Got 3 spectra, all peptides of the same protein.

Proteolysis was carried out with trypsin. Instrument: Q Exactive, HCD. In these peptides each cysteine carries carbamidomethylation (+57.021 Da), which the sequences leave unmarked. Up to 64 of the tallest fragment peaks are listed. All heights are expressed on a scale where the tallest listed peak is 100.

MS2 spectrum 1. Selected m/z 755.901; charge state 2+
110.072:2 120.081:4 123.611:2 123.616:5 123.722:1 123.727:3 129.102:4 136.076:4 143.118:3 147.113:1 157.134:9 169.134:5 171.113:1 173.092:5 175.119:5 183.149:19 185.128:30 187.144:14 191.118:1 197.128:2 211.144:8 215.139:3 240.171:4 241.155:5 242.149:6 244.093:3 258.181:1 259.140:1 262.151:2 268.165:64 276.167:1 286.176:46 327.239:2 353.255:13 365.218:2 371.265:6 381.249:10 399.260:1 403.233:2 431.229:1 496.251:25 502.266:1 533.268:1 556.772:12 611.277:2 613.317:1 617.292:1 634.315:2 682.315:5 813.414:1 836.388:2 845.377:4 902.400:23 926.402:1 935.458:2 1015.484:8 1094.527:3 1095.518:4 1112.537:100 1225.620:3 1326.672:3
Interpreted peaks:
- 175.12: y1
- 276.17: y2
- 496.25: y4
- 611.28: y5
- 682.32: y6
- 845.38: y7
- 902.40: y8
- 1015.48: y9
- 1112.54: y10
- 556.77: y10^2
- 1225.62: y11
- 613.32: y11^2
- 1326.67: y12
- 185.13: b2
- 286.18: b3
- 399.26: b4
- 259.14: y2-NH3
- 1094.53: y10-H2O
- 1095.52: y10-NH3
- 268.17: b3-H2O
- 381.25: b4-H2O
- 157.13: a2
- 258.18: a3
- 371.27: a4
- 143.12: internal-IG-CO
- 171.11: internal-IG
- 173.09: internal-AT
- 183.15: internal-IP-CO
- 187.14: internal-TI-CO
- 197.13: internal-TI-H2O
- 211.14: internal-IP
- 215.14: internal-TI
- 244.09: internal-ADG
- 431.23: internal-PIGY
- 502.27: internal-PIGYA
- 617.29: internal-PIGYAD
- 136.08: Y immonium
Assignment: IATIPIGYADGYTR
Posterior probability: 0.99
Lower-ranked matches: none close

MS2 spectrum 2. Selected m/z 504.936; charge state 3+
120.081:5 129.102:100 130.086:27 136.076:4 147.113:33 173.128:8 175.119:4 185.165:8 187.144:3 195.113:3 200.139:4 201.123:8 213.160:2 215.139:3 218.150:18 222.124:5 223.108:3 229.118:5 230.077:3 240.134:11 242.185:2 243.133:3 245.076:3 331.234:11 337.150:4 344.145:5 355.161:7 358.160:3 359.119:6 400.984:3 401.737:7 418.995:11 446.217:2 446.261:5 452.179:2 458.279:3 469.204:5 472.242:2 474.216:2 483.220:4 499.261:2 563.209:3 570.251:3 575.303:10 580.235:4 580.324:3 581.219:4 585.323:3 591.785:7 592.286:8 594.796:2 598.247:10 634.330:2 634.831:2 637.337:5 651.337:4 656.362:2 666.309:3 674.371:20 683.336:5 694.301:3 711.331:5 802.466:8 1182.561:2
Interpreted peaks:
- 147.11: y1
- 218.15: y2
- 331.23: y3
- 446.26: y4
- 575.30: y5
- 674.37: y6
- 802.47: y7
- 401.74: y7^2
- 458.28: y8^2
- 637.34: y11^2
- 240.13: b2
- 355.16: b3
- 469.20: b4
- 598.25: b5
- 711.33: b6
- 1182.56: b10
- 591.79: b10^2
- 129.10: y1-H2O
- 130.09: y1-NH3
- 200.14: y2-H2O
- 201.12: y2-NH3
- 656.36: y6-H2O
- 222.12: b2-H2O
- 223.11: b2-NH3
- 337.15: b3-H2O
- 452.18: b4-NH3
- 580.24: b5-H2O
- 581.22: b5-NH3
- 694.30: b6-NH3
- 570.25: a5
- 683.34: a6
- 499.26: prec-NH3^3
- 215.14: internal-EI-CO
- 229.12: internal-VE
- 230.08: internal-DN
- 242.19: internal-IK
- 243.13: internal-EI
- 245.08: internal-ED
- 344.15: internal-VED
- 358.16: internal-EDL
- 359.12: internal-DNE
- 472.24: internal-KVED
- 592.29: b10^2 M+1
Assignment: (-17.03)-QKDNEIKVEDLAK
Posterior probability: 0.99
Lower-ranked matches: none close

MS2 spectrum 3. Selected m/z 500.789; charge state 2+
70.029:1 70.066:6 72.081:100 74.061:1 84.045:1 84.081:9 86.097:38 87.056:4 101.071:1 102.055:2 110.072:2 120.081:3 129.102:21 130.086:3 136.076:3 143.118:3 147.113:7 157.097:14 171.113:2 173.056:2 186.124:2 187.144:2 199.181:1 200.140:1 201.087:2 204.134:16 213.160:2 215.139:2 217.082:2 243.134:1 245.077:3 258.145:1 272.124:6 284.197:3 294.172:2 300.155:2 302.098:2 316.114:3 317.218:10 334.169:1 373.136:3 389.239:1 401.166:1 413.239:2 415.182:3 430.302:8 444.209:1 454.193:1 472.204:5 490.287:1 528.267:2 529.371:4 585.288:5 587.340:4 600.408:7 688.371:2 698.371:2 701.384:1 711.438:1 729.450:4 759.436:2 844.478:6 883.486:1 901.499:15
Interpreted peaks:
- 147.11: y1
- 204.13: y2
- 317.22: y3
- 430.30: y4
- 529.37: y5
- 600.41: y6
- 729.45: y7
- 844.48: y8
- 901.50: y9
- 157.10: b2
- 272.12: b3
- 401.17: b4
- 472.20: b5
- 130.09: y1-NH3
- 186.12: y2-H2O
- 711.44: y7-H2O
- 883.49: y9-H2O
- 454.19: b5-H2O
- 129.10: a2
- 444.21: a5
- 143.12: internal-AV-CO
- 171.11: internal-AV
- 173.06: internal-GD
- 201.09: internal-EA
- 213.16: internal-VL
- 217.08: internal-DE-CO
- 245.08: internal-DE
- 284.20: internal-AVL
- 300.16: internal-EAV
- 302.10: internal-GDE
- 316.11: internal-DEA
- 373.14: internal-GDEA
- 413.24: internal-EAVL
- 415.18: internal-DEAV
- 72.08: V immonium
- 84.05: E-H2O immonium
- 84.08: K-NH3 immonium
- 86.10: L/I immonium
- 102.06: E immonium
Assignment: VGDEAVLIGK
Posterior probability: 0.99
Lower-ranked matches: none close

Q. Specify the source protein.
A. Alanine racemase (Cthe_2697, A3DIW7, Acetivibrio thermocellus).

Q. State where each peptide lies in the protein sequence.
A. IATIPIGYADGYTR (282-295), VGDEAVLIGK (334-343), QKDNEIKVEDLAK (344-356).

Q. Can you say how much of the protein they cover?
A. Covered residues: 37/391 (9%).